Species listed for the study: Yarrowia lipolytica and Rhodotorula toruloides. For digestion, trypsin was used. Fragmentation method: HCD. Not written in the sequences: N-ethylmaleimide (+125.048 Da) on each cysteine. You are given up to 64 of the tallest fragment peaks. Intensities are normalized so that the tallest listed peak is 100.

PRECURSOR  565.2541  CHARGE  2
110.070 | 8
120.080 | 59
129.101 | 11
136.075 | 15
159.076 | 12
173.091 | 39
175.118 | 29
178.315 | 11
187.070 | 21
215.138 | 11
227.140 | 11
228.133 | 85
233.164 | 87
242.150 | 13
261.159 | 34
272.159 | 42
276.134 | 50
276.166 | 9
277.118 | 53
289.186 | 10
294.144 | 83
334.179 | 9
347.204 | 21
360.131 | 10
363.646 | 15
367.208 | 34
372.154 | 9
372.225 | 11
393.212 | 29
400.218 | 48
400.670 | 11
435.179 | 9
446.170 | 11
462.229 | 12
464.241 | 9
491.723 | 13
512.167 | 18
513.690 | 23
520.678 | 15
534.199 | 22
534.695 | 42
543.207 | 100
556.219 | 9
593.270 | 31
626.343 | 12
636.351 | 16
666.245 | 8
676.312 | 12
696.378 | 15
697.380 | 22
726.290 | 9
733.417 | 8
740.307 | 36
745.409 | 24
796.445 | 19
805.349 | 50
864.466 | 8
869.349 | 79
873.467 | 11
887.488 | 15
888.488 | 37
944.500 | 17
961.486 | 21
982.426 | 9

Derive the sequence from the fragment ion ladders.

The precursor sits at m/z 565.2541 with charge 2+, so the neutral mass is 1128.494 Da.

The y-ion series, read from the C-terminus, with a start of 19.018 (water plus a proton):
y1 175.118: +156.100 = R
y2 276.166: +101.048 = T
y3 347.204: +71.038 = A
y4 462.229: +115.025 = D
y5 593.270: +131.041 = M
y6 740.307: +147.037 = M(+15.99)
y7 869.349: +129.042 = E
y8 982.426: +113.077 = L/I
The last y ion falls 147.07 short of MH+, which corresponds to F

The peptide in the match is FLEM(ox)MDATR, at 1128.494 Da by calculation. These steps cannot tell L from I.

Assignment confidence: 95%
Matched peaks:
immonium F: 120.08
y1: 175.12
a2: 233.16
b2: 261.16
y2: 276.17
y3: 347.20
y7++: 435.18
y4: 462.23
y8++: 491.72
y5: 593.27
y6-CH4SO: 676.31
y6: 740.31
y7-CH4SO: 805.35
y7: 869.35
y8: 982.43